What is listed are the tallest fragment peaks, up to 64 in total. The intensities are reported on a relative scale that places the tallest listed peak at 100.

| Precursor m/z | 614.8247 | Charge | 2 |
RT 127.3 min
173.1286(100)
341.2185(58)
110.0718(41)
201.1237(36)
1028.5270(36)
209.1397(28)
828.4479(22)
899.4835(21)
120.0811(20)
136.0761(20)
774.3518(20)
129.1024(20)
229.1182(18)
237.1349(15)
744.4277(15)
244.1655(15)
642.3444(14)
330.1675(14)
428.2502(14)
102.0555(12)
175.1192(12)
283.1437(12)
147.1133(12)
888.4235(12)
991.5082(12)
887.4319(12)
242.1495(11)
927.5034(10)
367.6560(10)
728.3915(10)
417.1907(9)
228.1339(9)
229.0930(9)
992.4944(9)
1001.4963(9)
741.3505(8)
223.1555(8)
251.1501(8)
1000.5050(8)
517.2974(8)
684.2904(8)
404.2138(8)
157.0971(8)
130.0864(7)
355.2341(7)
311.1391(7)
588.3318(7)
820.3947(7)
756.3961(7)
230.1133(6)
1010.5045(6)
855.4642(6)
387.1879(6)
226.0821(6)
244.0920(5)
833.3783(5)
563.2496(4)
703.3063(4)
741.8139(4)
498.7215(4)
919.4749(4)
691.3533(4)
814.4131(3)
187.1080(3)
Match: SIEASVDVSPPK
P(correct): 0.99
PTMs: none
Chemical formula: C53H89N13O20
Theoretical neutral mass: 1227.6347 Da
Matched intensity: 46%
Taxon: Homo sapiens
Observed mass: 1227.635 Da
Residues the ladder does not order: S1-I2, S5-V6, D7-V8
Interpreted peaks: {"147.1133": "y1", "244.1655": "y2", "341.2185": "y3", "428.2502": "y4", "642.3444": "y6", "828.4479": "y8", "899.4835": "y9", "1028.5270": "y10", "201.1237": "b2", "330.1675": "b3", "888.4235": "b9", "129.1024": "y1-H2O", "130.0864": "y1-NH3", "173.1286": "a2", "187.1080": "internal SV", "387.1879": "internal EASV", "102.0555": "imm E"}

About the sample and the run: This sample is of Homo sapiens origin. Sample details: fraction: 09. The digestion used trypsin. Fragmentation was carried out by HCD.